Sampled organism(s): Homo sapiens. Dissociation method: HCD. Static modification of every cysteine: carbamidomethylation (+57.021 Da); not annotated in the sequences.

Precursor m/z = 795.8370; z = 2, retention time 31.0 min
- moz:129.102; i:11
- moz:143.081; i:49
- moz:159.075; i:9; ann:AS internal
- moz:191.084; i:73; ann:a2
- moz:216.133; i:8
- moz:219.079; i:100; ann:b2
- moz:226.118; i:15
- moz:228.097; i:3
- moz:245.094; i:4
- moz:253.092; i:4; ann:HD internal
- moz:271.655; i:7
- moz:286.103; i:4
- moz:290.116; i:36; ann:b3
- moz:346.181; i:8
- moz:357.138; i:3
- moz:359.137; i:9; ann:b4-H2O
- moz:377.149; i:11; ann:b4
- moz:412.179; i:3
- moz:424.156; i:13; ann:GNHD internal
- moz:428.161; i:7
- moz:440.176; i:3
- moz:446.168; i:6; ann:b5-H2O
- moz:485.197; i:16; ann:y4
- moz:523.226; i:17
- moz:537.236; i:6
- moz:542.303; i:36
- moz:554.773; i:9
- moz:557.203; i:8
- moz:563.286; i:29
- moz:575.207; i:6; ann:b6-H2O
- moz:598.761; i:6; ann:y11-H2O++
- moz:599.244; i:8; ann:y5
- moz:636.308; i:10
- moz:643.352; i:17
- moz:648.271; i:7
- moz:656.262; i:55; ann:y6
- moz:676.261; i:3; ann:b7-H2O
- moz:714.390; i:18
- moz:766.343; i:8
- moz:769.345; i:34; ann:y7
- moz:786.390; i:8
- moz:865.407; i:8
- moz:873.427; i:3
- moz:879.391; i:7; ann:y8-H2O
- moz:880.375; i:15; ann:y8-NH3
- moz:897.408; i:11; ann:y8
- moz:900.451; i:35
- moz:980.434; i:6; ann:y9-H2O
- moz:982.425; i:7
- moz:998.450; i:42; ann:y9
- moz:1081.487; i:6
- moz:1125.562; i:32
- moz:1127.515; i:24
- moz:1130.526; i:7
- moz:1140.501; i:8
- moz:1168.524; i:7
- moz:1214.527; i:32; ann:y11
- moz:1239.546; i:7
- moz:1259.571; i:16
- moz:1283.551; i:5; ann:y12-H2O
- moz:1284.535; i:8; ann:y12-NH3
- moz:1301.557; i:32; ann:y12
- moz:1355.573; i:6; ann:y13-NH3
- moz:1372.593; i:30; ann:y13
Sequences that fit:
1) SMASSETQLGNHDVD (prob. 99%)
PTMs: none; Calculated monoisotopic mass: 1589.6628 Da; Precursor error: -2.1 ppm; Share of listed intensity explained: 56%; Backbone bonds with an ion: 9 of 14; From protein: Zinc finger and SCAN domain-containing protein 5A (ZSCAN5A, Q9BUG6); Protein positions: 25-39; Species: Homo sapiens; Residues whose order the peaks leave open: S1-M2, S5-E6, H12-D15
Looks chimeric with: SKPDASSISQEEPQGEATPVGNR/3 at m/z 795.38, with b2 216.133, y3 346.181, y5 542.303, y6 643.352, y7 714.390, b9 873.427, y9 900.451, y11 1125.562, b11 1130.526, b12 1259.571